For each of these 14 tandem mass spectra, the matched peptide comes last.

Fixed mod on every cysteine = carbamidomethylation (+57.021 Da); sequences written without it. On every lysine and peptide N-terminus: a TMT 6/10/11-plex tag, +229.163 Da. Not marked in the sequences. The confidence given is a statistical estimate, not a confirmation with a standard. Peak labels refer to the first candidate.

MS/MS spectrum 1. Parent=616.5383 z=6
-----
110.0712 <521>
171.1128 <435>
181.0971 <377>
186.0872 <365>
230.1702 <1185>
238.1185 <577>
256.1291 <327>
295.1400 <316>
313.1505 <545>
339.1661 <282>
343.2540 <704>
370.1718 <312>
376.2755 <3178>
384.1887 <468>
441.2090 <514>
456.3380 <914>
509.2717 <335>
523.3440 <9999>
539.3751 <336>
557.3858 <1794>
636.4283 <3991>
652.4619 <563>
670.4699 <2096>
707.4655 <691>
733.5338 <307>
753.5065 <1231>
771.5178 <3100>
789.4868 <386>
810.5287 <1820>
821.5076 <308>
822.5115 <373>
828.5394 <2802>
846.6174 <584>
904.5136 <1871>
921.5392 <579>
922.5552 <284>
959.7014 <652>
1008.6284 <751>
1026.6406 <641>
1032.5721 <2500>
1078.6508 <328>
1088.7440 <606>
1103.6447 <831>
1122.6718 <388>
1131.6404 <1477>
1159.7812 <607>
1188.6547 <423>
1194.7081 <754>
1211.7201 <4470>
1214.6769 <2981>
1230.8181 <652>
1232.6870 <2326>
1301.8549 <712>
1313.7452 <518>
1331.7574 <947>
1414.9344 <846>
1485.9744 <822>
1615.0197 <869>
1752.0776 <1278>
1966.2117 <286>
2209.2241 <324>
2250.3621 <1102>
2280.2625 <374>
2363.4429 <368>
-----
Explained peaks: [(110.0712, "H immonium"), (186.0872, "internal GAG"), (230.1702, "tag ion"), (376.2755, "y1"), (733.5338, "y2"), (789.4868, "b3"), (821.5076, "y20^3"), (846.6174, "y3"), (904.5136, "b4"), (959.7014, "y4"), (1032.5721, "b5"), (1088.7440, "y5"), (1103.6447, "a6"), (1131.6404, "b6"), (1159.7812, "y6"), (1188.6547, "b19-NH3^2"), (1214.6769, "b7-H2O"), (1230.8181, "y7"), (1232.6870, "b7"), (1301.8549, "y8"), (1313.7452, "b8-H2O"), (1331.7574, "b8"), (1414.9344, "y9"), (1485.9744, "y10"), (1615.0197, "y11"), (1752.0776, "y12"), (1966.2117, "y14"), (2209.2241, "b17"), (2250.3621, "y18"), (2280.2625, "b18"), (2363.4429, "y19")]
Sequence: SKDDQVTVIGAGVTLHEALAAAELLKK
Confidence in the match: firm, 99%

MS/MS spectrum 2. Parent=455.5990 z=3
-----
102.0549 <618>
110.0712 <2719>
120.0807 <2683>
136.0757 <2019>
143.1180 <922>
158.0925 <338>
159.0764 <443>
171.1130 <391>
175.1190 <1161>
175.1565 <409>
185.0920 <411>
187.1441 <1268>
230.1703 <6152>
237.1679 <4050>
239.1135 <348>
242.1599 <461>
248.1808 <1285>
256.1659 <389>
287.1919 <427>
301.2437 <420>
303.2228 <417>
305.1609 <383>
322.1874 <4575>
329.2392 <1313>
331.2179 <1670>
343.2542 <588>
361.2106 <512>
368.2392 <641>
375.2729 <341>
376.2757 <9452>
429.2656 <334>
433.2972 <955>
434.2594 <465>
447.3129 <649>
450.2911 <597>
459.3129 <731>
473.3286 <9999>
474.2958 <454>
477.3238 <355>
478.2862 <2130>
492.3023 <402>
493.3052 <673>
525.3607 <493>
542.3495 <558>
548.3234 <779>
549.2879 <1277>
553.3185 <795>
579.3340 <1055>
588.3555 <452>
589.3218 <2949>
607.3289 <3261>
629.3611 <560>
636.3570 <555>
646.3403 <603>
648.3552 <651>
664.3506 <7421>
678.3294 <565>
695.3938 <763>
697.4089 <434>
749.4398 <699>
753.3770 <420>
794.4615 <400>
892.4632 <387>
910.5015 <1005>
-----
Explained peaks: [(102.0549, "E immonium"), (120.0807, "F immonium"), (143.1180, "internal GI-CO"), (171.1130, "internal GI"), (230.1703, "tag ion"), (237.1679, "y2^2"), (303.2228, "a1"), (331.2179, "b1"), (376.2757, "y1"), (450.2911, "a2"), (473.3286, "y2"), (478.2862, "b2"), (579.3340, "a3"), (588.3555, "y3"), (589.3218, "b3-H2O"), (607.3289, "b3"), (636.3570, "a4"), (646.3403, "b4-H2O"), (664.3506, "b4"), (892.4632, "b6")]
Sequence: TFEGIDPK
Confidence in the match: firm, 99%

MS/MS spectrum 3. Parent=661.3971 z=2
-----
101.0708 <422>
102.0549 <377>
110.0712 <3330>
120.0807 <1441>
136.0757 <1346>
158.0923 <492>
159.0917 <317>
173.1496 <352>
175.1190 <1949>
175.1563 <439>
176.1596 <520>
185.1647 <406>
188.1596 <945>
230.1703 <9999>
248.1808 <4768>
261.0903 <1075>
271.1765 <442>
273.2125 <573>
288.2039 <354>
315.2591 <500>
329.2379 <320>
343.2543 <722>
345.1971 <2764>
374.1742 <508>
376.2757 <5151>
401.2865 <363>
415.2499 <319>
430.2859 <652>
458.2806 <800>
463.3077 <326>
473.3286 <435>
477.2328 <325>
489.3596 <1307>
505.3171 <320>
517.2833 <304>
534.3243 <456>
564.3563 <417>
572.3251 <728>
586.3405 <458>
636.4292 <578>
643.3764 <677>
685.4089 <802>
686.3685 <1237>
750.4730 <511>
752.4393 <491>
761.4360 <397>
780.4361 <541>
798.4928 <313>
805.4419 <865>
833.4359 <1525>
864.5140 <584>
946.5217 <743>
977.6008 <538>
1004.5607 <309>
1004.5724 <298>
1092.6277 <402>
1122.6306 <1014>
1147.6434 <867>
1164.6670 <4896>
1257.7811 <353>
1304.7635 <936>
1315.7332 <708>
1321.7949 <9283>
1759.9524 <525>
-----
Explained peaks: [(120.0807, "F immonium"), (230.1703, "tag ion"), (345.1971, "b1"), (376.2757, "y1"), (430.2859, "a2"), (458.2806, "b2"), (489.3596, "y2"), (572.3251, "b3"), (636.4292, "y3"), (686.3685, "b4"), (750.4730, "y4"), (805.4419, "a5"), (833.4359, "b5"), (864.5140, "y5"), (946.5217, "b6"), (977.6008, "y6"), (1321.7949, "prec")]
Sequence: DLNNFIK
Confidence in the match: firm, 99%

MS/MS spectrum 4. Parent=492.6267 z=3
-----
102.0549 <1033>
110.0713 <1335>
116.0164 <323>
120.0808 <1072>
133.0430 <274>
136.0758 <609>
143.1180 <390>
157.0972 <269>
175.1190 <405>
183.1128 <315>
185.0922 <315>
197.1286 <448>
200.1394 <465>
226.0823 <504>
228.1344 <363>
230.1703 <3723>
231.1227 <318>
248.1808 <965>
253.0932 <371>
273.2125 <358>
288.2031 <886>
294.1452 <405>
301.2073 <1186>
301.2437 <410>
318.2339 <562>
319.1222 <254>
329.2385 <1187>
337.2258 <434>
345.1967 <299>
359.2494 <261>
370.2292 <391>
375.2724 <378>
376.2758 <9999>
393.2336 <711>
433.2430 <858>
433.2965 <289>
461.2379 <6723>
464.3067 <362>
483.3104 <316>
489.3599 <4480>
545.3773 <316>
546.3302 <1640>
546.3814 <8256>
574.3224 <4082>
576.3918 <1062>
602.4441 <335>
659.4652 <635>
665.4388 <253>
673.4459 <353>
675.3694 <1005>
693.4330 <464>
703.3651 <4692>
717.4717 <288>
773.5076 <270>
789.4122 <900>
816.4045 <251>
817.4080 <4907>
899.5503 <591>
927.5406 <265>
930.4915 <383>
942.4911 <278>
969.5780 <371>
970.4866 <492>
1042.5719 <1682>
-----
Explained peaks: [(102.0549, "E immonium"), (133.0430, "C(cam) immonium"), (200.1394, "internal NL-CO"), (228.1344, "internal NL"), (230.1703, "tag ion"), (273.2125, "a1"), (301.2073, "b1"), (359.2494, "y1-NH3"), (376.2758, "y1"), (433.2430, "a2"), (461.2379, "b2"), (489.3599, "y2"), (546.3302, "a3"), (546.3814, "y3"), (574.3224, "b3"), (659.4652, "y4"), (675.3694, "a4"), (703.3651, "b4"), (773.5076, "y5"), (789.4122, "a5"), (817.4080, "b5"), (930.4915, "b6"), (970.4866, "b7-NH3")]
Sequence: ACLENLGLK
Confidence in the match: firm, 99%

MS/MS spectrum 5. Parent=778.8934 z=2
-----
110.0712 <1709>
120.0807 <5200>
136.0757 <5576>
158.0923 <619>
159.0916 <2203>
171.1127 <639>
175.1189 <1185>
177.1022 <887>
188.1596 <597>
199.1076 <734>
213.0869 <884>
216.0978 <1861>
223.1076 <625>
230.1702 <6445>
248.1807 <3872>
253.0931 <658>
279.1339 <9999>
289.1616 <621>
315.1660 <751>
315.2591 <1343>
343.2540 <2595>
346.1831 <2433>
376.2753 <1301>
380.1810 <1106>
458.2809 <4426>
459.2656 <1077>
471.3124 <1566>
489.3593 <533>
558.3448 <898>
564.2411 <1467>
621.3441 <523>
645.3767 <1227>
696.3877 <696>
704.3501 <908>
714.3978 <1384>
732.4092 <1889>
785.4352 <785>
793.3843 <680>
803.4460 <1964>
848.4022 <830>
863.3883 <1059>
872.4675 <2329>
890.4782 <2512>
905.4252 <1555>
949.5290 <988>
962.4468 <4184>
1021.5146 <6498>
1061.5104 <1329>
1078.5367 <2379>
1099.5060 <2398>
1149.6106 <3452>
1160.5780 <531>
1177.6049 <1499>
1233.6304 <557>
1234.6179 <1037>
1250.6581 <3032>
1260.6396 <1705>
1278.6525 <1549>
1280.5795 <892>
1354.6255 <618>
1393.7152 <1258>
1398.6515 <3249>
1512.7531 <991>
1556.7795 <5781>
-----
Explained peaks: [(120.0807, "F immonium"), (158.0923, "y1-NH3"), (175.1189, "y1"), (230.1702, "tag ion"), (315.2591, "a1"), (343.2540, "b1"), (458.2809, "b2"), (1099.5060, "y9"), (1556.7795, "prec")]
Sequence: LDEGLEDFFSR
Confidence in the match: good, 90%

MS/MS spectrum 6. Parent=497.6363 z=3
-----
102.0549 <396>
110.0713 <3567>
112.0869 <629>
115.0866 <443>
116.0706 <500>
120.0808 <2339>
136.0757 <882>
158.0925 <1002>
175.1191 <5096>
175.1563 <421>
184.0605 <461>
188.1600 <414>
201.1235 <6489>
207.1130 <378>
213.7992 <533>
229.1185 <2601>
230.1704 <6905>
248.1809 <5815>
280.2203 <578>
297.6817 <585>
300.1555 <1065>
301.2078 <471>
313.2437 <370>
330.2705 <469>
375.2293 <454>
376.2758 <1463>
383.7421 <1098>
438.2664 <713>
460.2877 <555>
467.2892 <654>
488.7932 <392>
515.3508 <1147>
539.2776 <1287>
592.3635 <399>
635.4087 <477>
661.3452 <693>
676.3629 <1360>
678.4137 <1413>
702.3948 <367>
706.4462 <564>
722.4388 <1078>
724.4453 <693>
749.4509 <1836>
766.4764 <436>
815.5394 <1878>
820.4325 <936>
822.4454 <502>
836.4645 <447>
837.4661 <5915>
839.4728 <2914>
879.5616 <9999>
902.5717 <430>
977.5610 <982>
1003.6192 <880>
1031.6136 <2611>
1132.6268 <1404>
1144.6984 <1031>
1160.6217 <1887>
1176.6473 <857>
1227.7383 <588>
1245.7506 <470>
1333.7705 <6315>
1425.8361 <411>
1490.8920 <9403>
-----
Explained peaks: [(102.0549, "E immonium"), (112.0869, "R-NH3 immonium"), (158.0925, "y1-NH3"), (175.1191, "y1"), (230.1704, "tag ion"), (460.2877, "y4"), (676.3629, "y6"), (815.5394, "b3"), (902.5717, "b4"), (1003.6192, "a5"), (1031.6136, "b5"), (1144.6984, "b6"), (1227.7383, "b7-H2O"), (1245.7506, "b7"), (1490.8920, "prec")]
Sequence: KLDSELTAR
Confidence in the match: good, 90%

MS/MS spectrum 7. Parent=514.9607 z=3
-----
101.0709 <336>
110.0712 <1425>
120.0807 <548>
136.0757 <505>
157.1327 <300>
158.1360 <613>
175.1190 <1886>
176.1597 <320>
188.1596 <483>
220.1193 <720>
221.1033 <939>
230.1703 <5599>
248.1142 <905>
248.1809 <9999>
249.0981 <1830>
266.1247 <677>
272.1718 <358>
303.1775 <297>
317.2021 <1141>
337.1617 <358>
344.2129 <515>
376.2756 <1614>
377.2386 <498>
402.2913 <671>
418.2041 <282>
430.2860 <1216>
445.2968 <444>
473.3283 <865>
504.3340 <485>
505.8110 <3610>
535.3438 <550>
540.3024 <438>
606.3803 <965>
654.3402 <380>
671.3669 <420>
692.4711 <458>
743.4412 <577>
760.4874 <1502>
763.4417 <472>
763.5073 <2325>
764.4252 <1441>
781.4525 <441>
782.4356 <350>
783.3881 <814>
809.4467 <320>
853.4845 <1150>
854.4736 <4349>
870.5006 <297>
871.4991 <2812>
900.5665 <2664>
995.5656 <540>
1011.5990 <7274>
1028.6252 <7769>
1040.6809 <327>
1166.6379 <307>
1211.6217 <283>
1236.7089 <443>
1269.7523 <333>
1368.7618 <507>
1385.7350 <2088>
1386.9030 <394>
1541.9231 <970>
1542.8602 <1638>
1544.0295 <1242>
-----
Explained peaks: [(101.0709, "Q immonium"), (120.0807, "F immonium"), (136.0757, "Y immonium"), (175.1190, "y1"), (230.1703, "tag ion"), (377.2386, "b1"), (540.3024, "b2"), (760.4874, "y4"), (783.3881, "b4"), (1166.6379, "y7"), (1236.7089, "b6-NH3"), (1368.7618, "b7"), (1542.8602, "prec")]
Sequence: FYQDLKDR
Confidence in the match: good, 90%

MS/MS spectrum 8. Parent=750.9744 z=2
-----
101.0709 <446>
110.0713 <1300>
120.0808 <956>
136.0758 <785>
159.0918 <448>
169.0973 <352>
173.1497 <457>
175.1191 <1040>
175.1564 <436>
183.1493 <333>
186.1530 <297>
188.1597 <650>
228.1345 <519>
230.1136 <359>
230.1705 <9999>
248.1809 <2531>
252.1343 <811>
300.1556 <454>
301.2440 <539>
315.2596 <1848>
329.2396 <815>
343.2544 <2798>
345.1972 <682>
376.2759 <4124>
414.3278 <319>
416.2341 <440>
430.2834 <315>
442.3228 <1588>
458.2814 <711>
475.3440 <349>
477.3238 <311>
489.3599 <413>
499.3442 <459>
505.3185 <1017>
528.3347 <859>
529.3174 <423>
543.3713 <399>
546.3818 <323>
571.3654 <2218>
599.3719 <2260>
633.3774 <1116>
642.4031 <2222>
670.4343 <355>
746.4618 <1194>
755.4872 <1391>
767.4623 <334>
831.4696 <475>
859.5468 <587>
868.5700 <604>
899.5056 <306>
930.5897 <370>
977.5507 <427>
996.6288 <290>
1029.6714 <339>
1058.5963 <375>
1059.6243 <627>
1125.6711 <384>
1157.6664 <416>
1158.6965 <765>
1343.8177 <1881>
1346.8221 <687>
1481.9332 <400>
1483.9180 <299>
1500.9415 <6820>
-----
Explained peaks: [(101.0709, "Q immonium"), (230.1705, "tag ion"), (300.1556, "internal VEA"), (315.2596, "a1"), (343.2544, "b1"), (376.2759, "y1"), (414.3278, "a2"), (442.3228, "b2"), (505.3185, "y2"), (543.3713, "a3"), (571.3654, "b3"), (633.3774, "y3"), (642.4031, "b4"), (746.4618, "y4"), (755.4872, "b5"), (859.5468, "y5"), (868.5700, "b6"), (930.5897, "y6"), (996.6288, "b7"), (1059.6243, "y7"), (1125.6711, "b8"), (1158.6965, "y8"), (1500.9415, "prec")]
Sequence: IVEAILQEK
Confidence in the match: firm, 99%

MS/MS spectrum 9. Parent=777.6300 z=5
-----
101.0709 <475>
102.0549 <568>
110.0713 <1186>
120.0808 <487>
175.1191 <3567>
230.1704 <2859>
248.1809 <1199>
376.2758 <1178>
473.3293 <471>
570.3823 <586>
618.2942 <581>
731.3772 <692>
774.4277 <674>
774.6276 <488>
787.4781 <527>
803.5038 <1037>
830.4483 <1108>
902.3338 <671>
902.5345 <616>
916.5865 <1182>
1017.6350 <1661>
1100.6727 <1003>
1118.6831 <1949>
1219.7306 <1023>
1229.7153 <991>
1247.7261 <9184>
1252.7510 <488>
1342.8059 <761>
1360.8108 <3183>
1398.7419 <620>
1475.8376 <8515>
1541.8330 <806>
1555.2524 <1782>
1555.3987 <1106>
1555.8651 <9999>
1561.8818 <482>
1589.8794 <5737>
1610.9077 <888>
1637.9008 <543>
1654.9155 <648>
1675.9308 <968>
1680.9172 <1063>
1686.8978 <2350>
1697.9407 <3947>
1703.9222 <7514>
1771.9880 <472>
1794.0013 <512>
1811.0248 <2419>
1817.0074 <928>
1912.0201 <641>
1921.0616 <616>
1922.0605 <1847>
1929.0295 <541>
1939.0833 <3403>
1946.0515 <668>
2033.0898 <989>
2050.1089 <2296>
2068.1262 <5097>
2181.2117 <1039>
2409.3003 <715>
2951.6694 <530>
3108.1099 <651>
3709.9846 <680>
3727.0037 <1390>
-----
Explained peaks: [(101.0709, "Q immonium"), (102.0549, "E immonium"), (175.1191, "y1"), (230.1704, "tag ion"), (787.4781, "y6"), (803.5038, "b3"), (916.5865, "b4"), (1017.6350, "b5"), (1100.6727, "b6-H2O"), (1118.6831, "b6"), (1219.7306, "a7"), (1229.7153, "b7-H2O"), (1247.7261, "b7"), (1342.8059, "b8-H2O"), (1360.8108, "b8"), (1475.8376, "b9"), (1561.8818, "a10"), (1589.8794, "b10"), (1610.9077, "y11"), (1675.9308, "a11"), (1680.9172, "y12-NH3"), (1686.8978, "b11-NH3"), (1697.9407, "y12"), (1703.9222, "b11"), (1794.0013, "y13-NH3"), (1811.0248, "y13"), (1817.0074, "b12"), (1921.0616, "y14-H2O"), (1922.0605, "y14-NH3"), (1929.0295, "b13-NH3"), (1939.0833, "y14"), (1946.0515, "b13"), (2050.1089, "y15-H2O"), (2068.1262, "y15"), (2181.2117, "y16"), (2409.3003, "y18"), (3709.9846, "b26")]
Sequence: SKELTTEIDNNIEQISSYKSEITELRR
Confidence in the match: firm, 99%

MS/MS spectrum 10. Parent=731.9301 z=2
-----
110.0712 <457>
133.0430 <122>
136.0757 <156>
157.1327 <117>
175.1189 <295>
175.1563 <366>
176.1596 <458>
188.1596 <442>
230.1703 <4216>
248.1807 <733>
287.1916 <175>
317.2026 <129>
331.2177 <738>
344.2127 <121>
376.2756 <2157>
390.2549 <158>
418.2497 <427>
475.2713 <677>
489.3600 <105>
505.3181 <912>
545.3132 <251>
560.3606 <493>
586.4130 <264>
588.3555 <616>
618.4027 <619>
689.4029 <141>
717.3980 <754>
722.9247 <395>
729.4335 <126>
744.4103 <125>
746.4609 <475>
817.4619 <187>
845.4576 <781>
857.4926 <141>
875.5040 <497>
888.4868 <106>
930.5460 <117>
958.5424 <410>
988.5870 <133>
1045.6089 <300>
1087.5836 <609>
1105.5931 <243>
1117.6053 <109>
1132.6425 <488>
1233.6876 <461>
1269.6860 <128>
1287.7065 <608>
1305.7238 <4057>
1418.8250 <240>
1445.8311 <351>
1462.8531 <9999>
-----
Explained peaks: [(230.1703, "tag ion"), (331.2177, "b1"), (376.2756, "y1"), (390.2549, "a2"), (418.2497, "b2"), (475.2713, "b3"), (505.3181, "y2"), (560.3606, "a4"), (588.3555, "b4"), (618.4027, "y3"), (689.4029, "a5"), (717.3980, "b5"), (722.9247, "prec-H2O^2"), (729.4335, "y4-NH3"), (746.4609, "y4"), (817.4619, "a6"), (845.4576, "b6"), (857.4926, "y5-H2O"), (875.5040, "y5"), (930.5460, "a7"), (958.5424, "b7"), (988.5870, "y6"), (1045.6089, "y7"), (1087.5836, "b8"), (1132.6425, "y8"), (1462.8531, "prec")]
Sequence: TSGIEQLEK
Confidence in the match: firm, 99%

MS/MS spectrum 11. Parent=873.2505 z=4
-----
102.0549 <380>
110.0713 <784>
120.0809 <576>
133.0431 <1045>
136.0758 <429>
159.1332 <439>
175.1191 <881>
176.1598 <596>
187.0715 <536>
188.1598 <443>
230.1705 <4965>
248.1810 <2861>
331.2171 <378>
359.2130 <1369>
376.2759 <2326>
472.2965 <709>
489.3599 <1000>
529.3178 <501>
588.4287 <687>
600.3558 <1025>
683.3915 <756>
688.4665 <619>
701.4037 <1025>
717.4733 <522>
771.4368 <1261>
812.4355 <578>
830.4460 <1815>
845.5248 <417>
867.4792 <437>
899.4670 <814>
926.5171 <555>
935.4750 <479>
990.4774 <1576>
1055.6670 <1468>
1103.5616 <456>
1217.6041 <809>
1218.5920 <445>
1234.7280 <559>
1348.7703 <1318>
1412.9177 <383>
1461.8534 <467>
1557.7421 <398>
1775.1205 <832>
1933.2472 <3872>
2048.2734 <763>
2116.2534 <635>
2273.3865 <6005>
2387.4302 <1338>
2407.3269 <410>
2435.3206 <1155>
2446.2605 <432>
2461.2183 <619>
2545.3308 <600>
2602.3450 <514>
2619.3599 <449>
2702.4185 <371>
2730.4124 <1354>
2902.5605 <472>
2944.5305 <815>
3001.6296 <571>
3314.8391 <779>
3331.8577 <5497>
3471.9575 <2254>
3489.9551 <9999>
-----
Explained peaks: [(102.0549, "E immonium"), (133.0431, "C(cam) immonium"), (136.0758, "Y immonium"), (230.1705, "tag ion"), (331.2171, "a1"), (359.2130, "b1"), (376.2759, "y1"), (472.2965, "b2"), (489.3599, "y2"), (529.3178, "b3"), (588.4287, "y3"), (600.3558, "b4"), (683.3915, "b5-H2O"), (701.4037, "b5"), (717.4733, "y4"), (830.4460, "b6"), (845.5248, "y5"), (990.4774, "b7"), (1055.6670, "y7"), (1103.5616, "b8"), (1217.6041, "b9"), (1412.9177, "y8"), (1557.7421, "b12"), (1933.2472, "y10"), (2048.2734, "y11"), (2273.3865, "y13"), (2387.4302, "y14"), (2407.3269, "a15"), (2435.3206, "b15"), (2902.5605, "b19"), (3001.6296, "b20")]
Sequence: ELGATECINPQDYKKPIQEVLK
Confidence in the match: firm, 99%

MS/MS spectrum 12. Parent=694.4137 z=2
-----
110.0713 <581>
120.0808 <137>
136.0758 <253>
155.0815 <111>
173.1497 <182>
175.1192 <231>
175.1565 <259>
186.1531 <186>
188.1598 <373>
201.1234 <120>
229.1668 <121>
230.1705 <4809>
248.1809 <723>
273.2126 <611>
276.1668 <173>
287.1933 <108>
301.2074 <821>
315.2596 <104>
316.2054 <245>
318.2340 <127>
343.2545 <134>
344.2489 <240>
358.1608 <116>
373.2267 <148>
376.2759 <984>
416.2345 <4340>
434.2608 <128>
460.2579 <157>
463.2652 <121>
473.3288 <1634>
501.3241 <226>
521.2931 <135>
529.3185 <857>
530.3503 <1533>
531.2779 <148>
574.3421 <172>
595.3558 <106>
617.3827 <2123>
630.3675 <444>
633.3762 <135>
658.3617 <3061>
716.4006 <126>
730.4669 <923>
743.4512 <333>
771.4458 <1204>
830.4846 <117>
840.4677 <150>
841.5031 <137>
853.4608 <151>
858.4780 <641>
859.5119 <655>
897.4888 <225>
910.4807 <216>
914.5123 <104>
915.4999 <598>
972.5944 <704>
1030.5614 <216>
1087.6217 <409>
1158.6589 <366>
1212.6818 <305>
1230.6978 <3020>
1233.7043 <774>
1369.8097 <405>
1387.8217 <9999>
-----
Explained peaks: [(155.0815, "internal GP"), (201.1234, "internal IS"), (230.1705, "tag ion"), (273.2126, "a1"), (301.2074, "b1"), (358.1608, "internal DIE"), (376.2759, "y1"), (416.2345, "b2"), (473.3288, "y2"), (501.3241, "a3"), (529.3185, "b3"), (530.3503, "y3"), (617.3827, "y4"), (630.3675, "a4"), (658.3617, "b4"), (730.4669, "y5"), (743.4512, "a5"), (771.4458, "b5"), (830.4846, "a6"), (840.4677, "b6-H2O"), (841.5031, "y6-H2O"), (858.4780, "b6"), (859.5119, "y6"), (897.4888, "b7-H2O"), (915.4999, "b7"), (972.5944, "y7"), (1087.6217, "y8"), (1387.8217, "prec")]
Sequence: ADIEISGPK
Confidence in the match: firm, 99%

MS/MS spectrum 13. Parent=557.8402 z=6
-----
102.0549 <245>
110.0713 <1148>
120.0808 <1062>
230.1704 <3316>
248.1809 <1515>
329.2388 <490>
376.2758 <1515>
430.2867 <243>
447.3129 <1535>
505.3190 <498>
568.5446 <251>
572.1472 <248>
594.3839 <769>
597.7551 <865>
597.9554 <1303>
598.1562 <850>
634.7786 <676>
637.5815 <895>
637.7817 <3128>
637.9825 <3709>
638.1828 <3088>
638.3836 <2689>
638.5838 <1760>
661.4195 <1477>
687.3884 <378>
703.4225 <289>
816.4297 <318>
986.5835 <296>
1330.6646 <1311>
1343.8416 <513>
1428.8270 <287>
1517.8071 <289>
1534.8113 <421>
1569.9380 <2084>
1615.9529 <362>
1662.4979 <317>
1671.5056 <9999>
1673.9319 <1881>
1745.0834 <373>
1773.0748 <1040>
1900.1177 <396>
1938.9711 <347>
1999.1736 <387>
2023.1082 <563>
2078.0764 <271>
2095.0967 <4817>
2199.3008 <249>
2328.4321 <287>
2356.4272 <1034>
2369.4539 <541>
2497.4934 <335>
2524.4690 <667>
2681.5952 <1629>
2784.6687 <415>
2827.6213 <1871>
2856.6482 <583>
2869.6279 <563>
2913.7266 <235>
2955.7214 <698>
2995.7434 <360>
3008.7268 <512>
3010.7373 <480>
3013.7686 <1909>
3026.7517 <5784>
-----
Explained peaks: [(102.0549, "E immonium"), (230.1704, "tag ion"), (329.2388, "b1"), (376.2758, "y1"), (430.2867, "b2"), (505.3190, "y2"), (661.4195, "y3"), (687.3884, "b4"), (816.4297, "b5"), (986.5835, "y6"), (1343.8416, "y7"), (1569.9380, "y9"), (1671.5056, "prec^2"), (1745.0834, "a9"), (1773.0748, "b9"), (1999.1736, "b11"), (2328.4321, "a12"), (2356.4272, "b12"), (2681.5952, "b15"), (2784.6687, "y15"), (2995.7434, "y17-H2O"), (3013.7686, "y17")]
Sequence: VTQEEIKKEPEKPIDREK
Confidence in the match: firm, 99%

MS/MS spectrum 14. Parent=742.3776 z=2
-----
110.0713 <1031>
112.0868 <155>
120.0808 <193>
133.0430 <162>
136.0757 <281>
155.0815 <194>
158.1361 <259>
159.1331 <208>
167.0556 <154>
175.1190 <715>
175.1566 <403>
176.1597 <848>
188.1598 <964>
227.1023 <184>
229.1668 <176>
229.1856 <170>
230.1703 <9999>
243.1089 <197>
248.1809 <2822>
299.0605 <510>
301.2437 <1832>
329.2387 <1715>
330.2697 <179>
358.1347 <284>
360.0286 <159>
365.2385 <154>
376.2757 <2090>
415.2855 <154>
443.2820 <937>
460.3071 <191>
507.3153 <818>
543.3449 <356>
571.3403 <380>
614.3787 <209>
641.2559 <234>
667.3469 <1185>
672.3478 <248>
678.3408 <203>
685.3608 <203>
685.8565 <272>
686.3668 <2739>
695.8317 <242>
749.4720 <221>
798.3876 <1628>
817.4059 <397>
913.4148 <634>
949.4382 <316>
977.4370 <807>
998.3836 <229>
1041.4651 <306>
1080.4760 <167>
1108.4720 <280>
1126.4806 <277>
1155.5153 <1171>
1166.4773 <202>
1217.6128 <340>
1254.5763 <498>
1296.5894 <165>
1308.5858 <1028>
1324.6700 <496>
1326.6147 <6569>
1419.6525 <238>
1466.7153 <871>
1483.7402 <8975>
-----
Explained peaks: [(133.0430, "C(cam) immonium"), (230.1703, "tag ion"), (301.2437, "a1"), (329.2387, "b1"), (358.1347, "internal NQD"), (376.2757, "y1"), (415.2855, "a2"), (443.2820, "b2"), (507.3153, "y2"), (543.3449, "a3"), (571.3403, "b3"), (667.3469, "y3"), (686.3668, "b4"), (798.3876, "y4"), (817.4059, "b5"), (913.4148, "y5"), (949.4382, "a6"), (977.4370, "b6"), (1041.4651, "y6"), (1108.4720, "b7"), (1155.5153, "y7"), (1483.7402, "prec")]
Sequence: VNQDMCMK
Confidence in the match: firm, 99%

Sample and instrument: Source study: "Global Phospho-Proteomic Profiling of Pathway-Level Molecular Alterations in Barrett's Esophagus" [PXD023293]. The sample was obtained from Homo sapiens. Cleavage enzyme: trypsin. These spectra were measured on Q Exactive HF-X. Processing: isotope clusters collapsed and converted to charge 1; other peaks left as measured.